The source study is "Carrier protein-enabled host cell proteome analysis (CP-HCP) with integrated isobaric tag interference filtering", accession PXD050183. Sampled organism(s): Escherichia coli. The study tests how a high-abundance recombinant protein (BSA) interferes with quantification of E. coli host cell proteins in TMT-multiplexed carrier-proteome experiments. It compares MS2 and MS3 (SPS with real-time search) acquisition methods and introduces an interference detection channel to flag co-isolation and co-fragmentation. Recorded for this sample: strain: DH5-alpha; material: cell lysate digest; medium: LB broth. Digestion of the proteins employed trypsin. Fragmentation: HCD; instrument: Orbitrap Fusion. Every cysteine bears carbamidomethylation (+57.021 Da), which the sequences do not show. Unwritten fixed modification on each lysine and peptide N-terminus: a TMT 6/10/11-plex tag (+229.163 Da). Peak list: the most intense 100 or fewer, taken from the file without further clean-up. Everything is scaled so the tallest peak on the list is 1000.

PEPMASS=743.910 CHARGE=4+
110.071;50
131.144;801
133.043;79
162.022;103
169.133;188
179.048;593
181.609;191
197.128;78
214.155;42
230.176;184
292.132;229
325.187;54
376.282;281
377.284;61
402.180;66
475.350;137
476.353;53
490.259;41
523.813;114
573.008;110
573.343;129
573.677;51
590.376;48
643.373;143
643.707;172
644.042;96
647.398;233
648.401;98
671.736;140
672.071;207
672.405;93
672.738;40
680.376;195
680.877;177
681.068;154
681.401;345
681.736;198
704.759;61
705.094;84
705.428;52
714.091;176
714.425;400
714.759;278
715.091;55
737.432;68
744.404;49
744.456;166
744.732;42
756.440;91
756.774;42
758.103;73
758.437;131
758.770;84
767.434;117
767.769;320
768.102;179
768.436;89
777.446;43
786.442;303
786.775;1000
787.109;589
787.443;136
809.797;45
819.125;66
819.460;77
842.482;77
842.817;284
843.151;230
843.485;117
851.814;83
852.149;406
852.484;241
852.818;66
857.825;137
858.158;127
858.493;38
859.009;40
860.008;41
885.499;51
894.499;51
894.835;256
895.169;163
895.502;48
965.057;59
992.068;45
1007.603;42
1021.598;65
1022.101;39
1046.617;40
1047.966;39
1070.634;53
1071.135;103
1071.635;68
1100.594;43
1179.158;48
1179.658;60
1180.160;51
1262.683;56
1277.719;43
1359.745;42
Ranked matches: {"MEAAGKPTDKPNLVCGPVQIC": "99%"}
Formula: C120[13C]12H221N30[15N]3O37S3 | Bond coverage: 12 of 20 | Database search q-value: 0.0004 | Cleavage: one end was not made by the enzyme | Residues the ladder does not order: M1-E2, A3-K6, P7-D9, P11-N12, P17-V18
Fragment matches: 179.048 is y1; 292.132 is y2; 490.259 is b2; 1046.617 is b6; 523.813 is b6++; 1359.745 is b9; 680.376 is b9++; 859.009 is b10++; 573.008 is b10+++; 643.373 is b12+++; 681.068 is b13+++; 1070.634 is b14++; 714.091 is b14+++; 767.434 is b15+++; 1179.158 is b16++; 786.442 is b16+++; 851.814 is b18+++; 894.499 is b19+++; 325.187 is int. PNL; 133.043 is immonium C(cam); 131.144 is reporter ion; 573.343 is b10+++ iso1; 573.677 is b10+++ iso2; 643.707 is b12+++ iso1; 644.042 is b12+++ iso2; 680.877 is b9++ iso1; 681.401 is b13+++ iso1; 681.736 is b13+++ iso2; 714.425 is b14+++ iso1; 714.759 is b14+++ iso2; 715.091 is b14+++ iso3; 1071.135 is b14++ iso1; 1071.635 is b14++ iso2; 1179.658 is b16++ iso1; 1180.160 is b16++ iso2